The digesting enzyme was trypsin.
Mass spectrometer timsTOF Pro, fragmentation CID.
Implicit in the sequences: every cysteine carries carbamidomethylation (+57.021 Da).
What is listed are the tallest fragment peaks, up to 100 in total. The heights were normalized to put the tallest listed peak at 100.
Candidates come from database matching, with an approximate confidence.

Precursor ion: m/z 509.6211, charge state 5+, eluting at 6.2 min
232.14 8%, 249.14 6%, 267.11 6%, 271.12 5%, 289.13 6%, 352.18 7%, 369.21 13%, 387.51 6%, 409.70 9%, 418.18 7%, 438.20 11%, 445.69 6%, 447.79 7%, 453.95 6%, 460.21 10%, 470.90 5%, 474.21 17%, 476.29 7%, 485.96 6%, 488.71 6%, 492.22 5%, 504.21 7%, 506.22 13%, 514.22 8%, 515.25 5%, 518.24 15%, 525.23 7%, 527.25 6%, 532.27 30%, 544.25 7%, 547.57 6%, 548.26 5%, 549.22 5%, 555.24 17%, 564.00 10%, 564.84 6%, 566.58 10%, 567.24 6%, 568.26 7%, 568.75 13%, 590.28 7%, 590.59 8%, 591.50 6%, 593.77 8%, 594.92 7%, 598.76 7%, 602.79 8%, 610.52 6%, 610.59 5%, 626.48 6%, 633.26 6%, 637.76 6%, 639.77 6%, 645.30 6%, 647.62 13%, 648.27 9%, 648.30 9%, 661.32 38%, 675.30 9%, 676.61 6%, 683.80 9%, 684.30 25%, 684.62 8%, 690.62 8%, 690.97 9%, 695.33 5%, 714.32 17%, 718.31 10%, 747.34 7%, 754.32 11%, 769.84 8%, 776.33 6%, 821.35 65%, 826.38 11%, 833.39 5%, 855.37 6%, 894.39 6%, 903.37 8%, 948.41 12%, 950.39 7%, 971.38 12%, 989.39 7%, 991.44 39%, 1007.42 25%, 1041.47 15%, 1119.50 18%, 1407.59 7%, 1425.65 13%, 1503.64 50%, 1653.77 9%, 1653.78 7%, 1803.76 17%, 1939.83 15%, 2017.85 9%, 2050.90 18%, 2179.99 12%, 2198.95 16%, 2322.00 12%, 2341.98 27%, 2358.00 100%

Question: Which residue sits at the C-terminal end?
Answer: R (arginine).

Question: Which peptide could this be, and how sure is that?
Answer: SVCKEHYHHACKGECEYHGR
Reliability: 99%

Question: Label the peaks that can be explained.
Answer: 232.14 -> y2, 352.18 -> y3-NH3, 369.21 -> y3, 492.22 -> y19^5, 504.21 -> y8++, 506.22 -> parent-NH3^5, 515.25 -> y4-NH3, 532.27 -> y4, 547.57 -> y13+++, 555.24 -> internal CKEH, 568.26 -> y9++, 639.77 -> y10-NH3++, 647.62 -> y15+++, 648.27 -> y10++, 661.32 -> y5, 683.80 -> y11++, 690.62 -> y16+++, 821.35 -> y6, 950.39 -> y7, 989.39 -> y8-H2O, 1007.42 -> y8, 1041.47 -> b8, 1503.64 -> y12, 1803.76 -> y14, 2179.99 -> y17-H2O, 2358.00 -> y18